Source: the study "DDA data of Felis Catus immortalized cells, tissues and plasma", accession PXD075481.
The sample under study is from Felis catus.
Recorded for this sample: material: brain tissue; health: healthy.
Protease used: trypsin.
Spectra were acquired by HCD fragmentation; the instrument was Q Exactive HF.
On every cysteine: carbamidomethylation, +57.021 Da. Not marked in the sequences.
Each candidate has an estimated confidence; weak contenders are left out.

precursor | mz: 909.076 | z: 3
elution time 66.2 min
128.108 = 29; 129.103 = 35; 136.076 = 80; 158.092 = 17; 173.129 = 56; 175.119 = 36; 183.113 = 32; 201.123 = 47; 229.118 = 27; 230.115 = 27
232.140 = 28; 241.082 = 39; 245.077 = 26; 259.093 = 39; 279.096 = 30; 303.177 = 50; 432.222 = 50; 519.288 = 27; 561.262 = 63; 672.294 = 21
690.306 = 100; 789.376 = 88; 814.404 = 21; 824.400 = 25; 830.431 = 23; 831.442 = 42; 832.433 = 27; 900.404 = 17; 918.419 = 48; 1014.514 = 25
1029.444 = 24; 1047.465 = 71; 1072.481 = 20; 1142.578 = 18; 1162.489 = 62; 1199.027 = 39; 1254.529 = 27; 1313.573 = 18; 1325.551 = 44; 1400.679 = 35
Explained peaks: 175.119 (y1); 232.140 (y2); 303.177 (y3); 432.222 (y4); 561.262 (y5); 690.306 (y6); 789.376 (y7); 918.419 (y8); 1047.465 (y9); 1162.489 (y10); 1325.551 (y11); 1199.027 (y20(2+)); 1313.573 (y22(2+)); 201.123 (b2); 1014.514 (b9); 1142.578 (b10); 1400.679 (b12); 158.092 (y1-NH3); 672.294 (y6-H2O); 900.404 (y8-H2O); 1029.444 (y9-H2O); 1254.529 (y21-NH3(2+)); 183.113 (b2-H2O); 173.129 (a2); 229.118 (int(EV)); 230.115 (int(TQ)); 241.082 (int(EE-H2O)); 245.077 (int(DE)); 259.093 (int(EE)); 279.096 (int(YD)); 136.076 (imm(Y))
Best candidate: VTQGTIREEQEEYDEEVEEEAGR
Posterior probability: 0.99
Molecular formula: C111H173N31O49; Monoisotopic mass: 2724.1998 Da; Share of listed intensity explained: 84%; Backbone bonds with an ion: 16 of 22; Protein match: FERM domain-containing protein (EPB41L2, A0ABI7X4X9); Residues: 805-827; Measured neutral mass: 2724.206 Da; Residues whose order the peaks leave open: G4-E9